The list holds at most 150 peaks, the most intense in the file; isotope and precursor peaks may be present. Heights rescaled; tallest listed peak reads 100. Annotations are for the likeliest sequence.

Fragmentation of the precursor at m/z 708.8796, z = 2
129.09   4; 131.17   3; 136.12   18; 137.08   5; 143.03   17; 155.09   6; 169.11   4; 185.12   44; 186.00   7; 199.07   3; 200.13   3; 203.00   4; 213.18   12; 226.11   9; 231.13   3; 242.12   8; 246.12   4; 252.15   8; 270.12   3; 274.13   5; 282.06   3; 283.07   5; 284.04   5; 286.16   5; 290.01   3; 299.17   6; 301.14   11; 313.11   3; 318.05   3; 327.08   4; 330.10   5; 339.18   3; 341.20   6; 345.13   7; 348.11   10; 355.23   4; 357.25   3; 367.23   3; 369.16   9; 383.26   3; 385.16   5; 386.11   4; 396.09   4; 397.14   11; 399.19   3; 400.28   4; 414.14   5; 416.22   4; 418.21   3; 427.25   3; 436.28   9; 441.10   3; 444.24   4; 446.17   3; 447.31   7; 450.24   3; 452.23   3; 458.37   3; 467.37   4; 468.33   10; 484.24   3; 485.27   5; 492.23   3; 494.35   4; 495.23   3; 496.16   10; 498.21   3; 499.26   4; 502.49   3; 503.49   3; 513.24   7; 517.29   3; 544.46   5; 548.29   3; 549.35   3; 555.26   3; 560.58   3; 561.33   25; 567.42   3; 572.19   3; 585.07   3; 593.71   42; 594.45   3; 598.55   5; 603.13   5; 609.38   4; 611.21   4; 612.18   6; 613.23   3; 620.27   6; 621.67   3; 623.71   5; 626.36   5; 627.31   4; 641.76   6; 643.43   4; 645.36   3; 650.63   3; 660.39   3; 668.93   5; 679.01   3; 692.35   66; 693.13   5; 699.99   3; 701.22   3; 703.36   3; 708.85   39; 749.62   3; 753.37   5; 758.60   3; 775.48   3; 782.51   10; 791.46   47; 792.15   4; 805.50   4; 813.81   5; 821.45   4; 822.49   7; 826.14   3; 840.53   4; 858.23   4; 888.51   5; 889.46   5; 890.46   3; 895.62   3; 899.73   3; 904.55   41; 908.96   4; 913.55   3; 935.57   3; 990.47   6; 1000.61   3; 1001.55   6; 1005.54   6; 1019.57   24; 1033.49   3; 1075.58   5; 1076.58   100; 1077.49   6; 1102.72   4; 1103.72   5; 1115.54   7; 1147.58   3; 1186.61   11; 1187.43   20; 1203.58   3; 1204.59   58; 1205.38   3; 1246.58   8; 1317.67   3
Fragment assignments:
y1+ +R(+10.01)	185.12
y2+ +Y	348.11
y3+ +V	447.31
y4+ +N	561.33
y5+ +M	692.35
y6+ +V	791.46
y7+ +L	904.55
y8+ +D	1019.57
y9+ +G	1076.58
y10+ +Q	1204.59
y11+ +L	1317.67
b2+ +VL	213.18
b3+ +Q	341.20
b5+ +GD	513.24
b6+ +L	626.36
y8-H2O+	1001.55
y10-H2O+	1186.61
b5-NH3+	496.16
b6-NH3+	609.38
a5+	485.27
Imm-Y	136.12
y9+ iso1	1077.49
Leading candidate: VLQGDLVMNVYR(+10.01) - 0.99
Modifications: a heavy SILAC label on R12
Molecular formula: C56[13C]6H103N13[15N]4O18S
Theoretical neutral mass: 1415.7470 Da
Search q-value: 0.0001
Organism: Homo sapiens
Order not fixed by the main ion series: none

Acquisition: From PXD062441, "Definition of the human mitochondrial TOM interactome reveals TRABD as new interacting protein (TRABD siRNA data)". The analysed material came from Homo sapiens. Recorded for this sample: strain: HEK293 Flp-In T-REx; material: whole cell lysate; medium: SILAC DMEM high glucose with 10% dialyzed FBS; time: 72 h after siRNA transfection; silac mix: TRABD siRNA versus non-targeting siRNA. The protein sample was treated with trypsin for digestion. Instrument: Orbitrap Ascend (fragmentation by HCD). Fragments were measured at unit resolution, so match them within 0.5 m/z.